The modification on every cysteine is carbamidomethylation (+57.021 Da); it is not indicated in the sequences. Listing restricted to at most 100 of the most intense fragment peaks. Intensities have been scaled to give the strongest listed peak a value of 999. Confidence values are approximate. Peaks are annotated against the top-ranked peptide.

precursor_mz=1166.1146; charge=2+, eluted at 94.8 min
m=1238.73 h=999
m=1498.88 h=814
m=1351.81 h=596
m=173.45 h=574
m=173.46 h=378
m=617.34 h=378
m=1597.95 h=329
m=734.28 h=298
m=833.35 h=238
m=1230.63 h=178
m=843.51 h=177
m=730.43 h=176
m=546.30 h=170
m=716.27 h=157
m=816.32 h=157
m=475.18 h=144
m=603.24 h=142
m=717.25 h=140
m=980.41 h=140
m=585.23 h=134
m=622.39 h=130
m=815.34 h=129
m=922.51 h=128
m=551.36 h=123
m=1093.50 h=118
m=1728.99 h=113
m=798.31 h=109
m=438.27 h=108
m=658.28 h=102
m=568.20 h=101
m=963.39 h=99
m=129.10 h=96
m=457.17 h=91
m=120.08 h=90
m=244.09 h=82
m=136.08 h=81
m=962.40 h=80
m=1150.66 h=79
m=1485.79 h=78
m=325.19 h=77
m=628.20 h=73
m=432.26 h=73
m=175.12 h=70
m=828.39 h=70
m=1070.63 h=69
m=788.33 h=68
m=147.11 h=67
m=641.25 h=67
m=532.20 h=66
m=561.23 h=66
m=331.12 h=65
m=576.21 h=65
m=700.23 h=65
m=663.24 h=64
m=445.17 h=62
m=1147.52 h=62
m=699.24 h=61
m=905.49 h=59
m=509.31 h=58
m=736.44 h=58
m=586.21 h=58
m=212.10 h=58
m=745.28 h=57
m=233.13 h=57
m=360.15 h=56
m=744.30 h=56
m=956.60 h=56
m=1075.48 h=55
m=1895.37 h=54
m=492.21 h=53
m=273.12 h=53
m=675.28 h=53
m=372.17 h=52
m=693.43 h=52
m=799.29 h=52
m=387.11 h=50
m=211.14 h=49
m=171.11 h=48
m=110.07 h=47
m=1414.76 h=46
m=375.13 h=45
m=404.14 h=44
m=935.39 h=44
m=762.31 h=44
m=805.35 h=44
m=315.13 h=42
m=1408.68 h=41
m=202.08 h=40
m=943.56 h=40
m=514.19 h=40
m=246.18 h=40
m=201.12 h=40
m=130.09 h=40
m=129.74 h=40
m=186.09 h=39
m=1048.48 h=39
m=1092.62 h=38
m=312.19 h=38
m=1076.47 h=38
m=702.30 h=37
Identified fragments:
120.08,imm. F
129.10,y(1)-H2O
130.09,y(1)-NH3
147.11,y(1)
186.09,internal-AN
202.08,internal-SN
212.10,internal-PN
244.09,internal-DQ
246.18,y(2)
273.12,b(3)
325.19,internal-PNI
331.12,internal-SDQ
360.15,b(4)
372.17,internal-ANW
375.13,internal-DQM
404.14,internal-SNSD
432.26,y(3)
438.27,internal-PNIL
445.17,internal-NSDQ
457.17,b(5)-H2O
475.18,b(5)
546.30,y(4)
551.36,internal-PNILI
585.23,b(6)-H2O
586.21,b(6)-NH3
603.24,b(6)
617.34,y(5)
622.39,internal-PNILIA
716.27,b(7)-H2O
717.25,b(7)-NH3
730.43,y(6)
734.28,b(7)
805.35,a(8)
815.34,b(8)-H2O
816.32,b(8)-NH3
833.35,b(8)
843.51,y(7)
956.60,y(8)
962.40,b(9)-H2O
963.39,b(9)-NH3
980.41,b(9)
1070.63,y(9)
1075.48,b(10)-H2O
1076.47,b(10)-NH3
1093.50,b(10)
1147.52,b(11)-NH3
1150.66,y(10)-NH3
1238.73,y(11)
1351.81,y(12)
1498.88,y(13)
1597.95,y(14)
1728.99,y(15)
First choice: ASNSDQMVFLAPNILIANWVK
How sure: 0.99
Elemental formula: C106H167N27O30S; Cleavages seen: 17 of 20; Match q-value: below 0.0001; Protein: Chromosomal replication initiator protein DnaA (dnaA, A0AA86DY47); Protein positions: 32-52; Species: Sulfurospirillum multivorans; Precursor neutral mass: 2330.215 Da; Order taken from the database: A1-N3, A11-P12

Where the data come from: Species listed for the study: Sulfurospirillum multivorans and Sulfurospirillum cavolei NBRC 109482. Sample conditions: material: cells; extract: crude extract, short SDS gel cleanup. Cleavage enzyme: trypsin. The instrument in this experiment was Orbitrap Fusion; ions were fragmented by HCD.